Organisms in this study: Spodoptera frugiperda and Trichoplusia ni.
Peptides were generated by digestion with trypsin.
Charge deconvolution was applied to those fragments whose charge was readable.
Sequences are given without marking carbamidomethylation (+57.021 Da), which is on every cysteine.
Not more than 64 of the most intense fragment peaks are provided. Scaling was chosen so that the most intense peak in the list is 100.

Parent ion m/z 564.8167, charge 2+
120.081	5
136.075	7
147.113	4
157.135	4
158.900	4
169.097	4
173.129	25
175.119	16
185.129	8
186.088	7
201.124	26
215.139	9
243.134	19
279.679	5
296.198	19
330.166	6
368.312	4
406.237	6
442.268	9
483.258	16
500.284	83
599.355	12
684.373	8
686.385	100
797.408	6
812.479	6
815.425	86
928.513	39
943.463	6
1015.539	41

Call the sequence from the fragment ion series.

With m/z 564.8167 and charge 2+, the precursor has a neutral mass of 1127.619 Da.

From the C-terminus, the y series, with water plus one proton (19.018) as its origin:
y1 175.119: +156.101 = R
y? 500.284: +325.165 = residues not identified by this step
y? 599.355: +99.071 = V
y? 686.385: +87.030 = S
y? 815.425: +129.040 = E
y? 928.513: +113.088 = L/I
y? 1015.539: +87.026 = S
Step from the final y ion to the whole peptide (MH+): 113.09 = L/I

Partial sequence: LSLESV<gap 325.165>R. L is written for L/I.

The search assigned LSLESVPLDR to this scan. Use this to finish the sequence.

325.165 = PLD (calculated 325.164)
Calculated mass 1127.619 Da; observed 1127.619 Da.

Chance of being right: 99%
Interpreted peaks: 686.385 (y6) | 815.425 (y7) | 500.284 (y4) | 1015.539 (y9) | 928.513 (y8) | 201.124 (b2) | 173.129 (a2) | 243.134 (internal LE) | 296.198 (b3-H2O) | 483.258 (y4-NH3) | 175.119 (y1) | 599.355 (y5) | 215.139 (internal LE-CO) | 330.166 (internal SLE) | 797.408 (y7-H2O)